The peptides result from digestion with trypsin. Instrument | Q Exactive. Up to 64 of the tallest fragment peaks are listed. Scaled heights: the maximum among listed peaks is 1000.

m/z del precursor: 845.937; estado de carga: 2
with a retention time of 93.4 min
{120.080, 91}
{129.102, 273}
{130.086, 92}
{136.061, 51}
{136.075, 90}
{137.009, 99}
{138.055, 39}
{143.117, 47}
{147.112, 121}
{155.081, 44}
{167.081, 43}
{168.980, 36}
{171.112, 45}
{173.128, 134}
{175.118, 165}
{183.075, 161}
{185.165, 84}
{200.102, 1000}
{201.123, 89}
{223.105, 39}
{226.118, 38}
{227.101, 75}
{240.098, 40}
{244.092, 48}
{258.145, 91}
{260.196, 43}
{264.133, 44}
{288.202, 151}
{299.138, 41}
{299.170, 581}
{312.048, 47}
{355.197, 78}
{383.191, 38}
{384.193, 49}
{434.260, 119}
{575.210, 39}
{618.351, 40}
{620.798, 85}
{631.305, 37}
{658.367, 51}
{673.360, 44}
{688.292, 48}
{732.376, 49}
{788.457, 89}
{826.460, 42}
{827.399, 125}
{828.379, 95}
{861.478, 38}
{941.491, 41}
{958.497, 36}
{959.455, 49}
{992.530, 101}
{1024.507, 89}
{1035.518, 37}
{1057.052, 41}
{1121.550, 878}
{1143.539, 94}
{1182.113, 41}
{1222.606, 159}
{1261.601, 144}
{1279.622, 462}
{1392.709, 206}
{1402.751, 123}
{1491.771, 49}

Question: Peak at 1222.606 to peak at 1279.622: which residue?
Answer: Gap: 57.016 | Match: glycine (G) | Residue mass: 57.021

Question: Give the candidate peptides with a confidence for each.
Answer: AQVIGTPC(cam)STQ(deam)ISSLK [fairly high, 90%]

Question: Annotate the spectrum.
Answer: 129.102 is y1-H2O | 130.086 is y1-NH3 | 143.117 is int IG-CO | 147.112 is y1 | 171.112 is int IG | 173.128 is int IS-CO | 183.075 is b2-NH3 | 200.102 is b2 | 201.123 is int IS | 260.196 is y2 | 299.170 is b3 | 434.260 is y4 | 575.210 is int PC(cam)STQ(deam) | 631.305 is y12-H2O^2 | 658.367 is y6-H2O | 688.292 is int PC(cam)STQ(deam)I | 827.399 is b8 | 1024.507 is y9 | 1121.550 is y10 | 1222.606 is y11 | 1261.601 is y12-H2O | 1279.622 is y12 | 1392.709 is y13 | 1491.771 is y14

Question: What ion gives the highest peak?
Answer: The peak at m/z 200.102 is assigned to b2, which represents the first 2 residues (AQ), charge 1+.

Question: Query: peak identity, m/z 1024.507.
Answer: The ion at m/z 1024.507 is y9, corresponding to the last 9 residues (CSTQISSLK), charge 1+.

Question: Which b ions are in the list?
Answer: b2, b3 and b8.